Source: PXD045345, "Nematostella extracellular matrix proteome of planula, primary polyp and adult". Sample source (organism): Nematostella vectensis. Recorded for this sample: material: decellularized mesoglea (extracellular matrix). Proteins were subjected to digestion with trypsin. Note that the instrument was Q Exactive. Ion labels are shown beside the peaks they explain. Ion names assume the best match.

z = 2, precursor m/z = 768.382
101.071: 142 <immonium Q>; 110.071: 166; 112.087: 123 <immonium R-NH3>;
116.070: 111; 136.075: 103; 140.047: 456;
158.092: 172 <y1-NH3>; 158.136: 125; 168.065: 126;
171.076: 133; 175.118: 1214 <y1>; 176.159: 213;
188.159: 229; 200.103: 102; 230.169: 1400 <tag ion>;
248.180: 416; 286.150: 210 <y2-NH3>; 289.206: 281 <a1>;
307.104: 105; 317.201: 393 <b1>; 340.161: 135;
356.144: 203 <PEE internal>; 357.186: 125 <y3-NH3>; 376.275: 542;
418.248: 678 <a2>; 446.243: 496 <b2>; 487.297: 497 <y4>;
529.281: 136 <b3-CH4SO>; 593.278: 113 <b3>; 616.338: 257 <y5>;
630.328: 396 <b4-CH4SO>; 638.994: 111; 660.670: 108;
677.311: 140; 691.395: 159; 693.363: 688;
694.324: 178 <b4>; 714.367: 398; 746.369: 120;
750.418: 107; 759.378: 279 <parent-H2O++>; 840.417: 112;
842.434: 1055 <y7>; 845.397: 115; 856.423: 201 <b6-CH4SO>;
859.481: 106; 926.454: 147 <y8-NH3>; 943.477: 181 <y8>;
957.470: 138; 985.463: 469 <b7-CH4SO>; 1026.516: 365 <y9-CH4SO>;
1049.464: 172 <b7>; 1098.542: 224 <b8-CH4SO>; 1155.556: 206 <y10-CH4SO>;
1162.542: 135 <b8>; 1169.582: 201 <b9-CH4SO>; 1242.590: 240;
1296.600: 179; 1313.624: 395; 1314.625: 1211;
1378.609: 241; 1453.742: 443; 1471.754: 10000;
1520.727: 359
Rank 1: [TMT6plex]-SEM[Oxidation]TPEELAQR - 0.99
Modifications: a TMT 6/10/11-plex tag on the N-terminus and oxidation on M3
Matched intensity: 37%
Bond coverage: 8 of 10
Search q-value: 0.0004
Precursor neutral mass: 1534.749 Da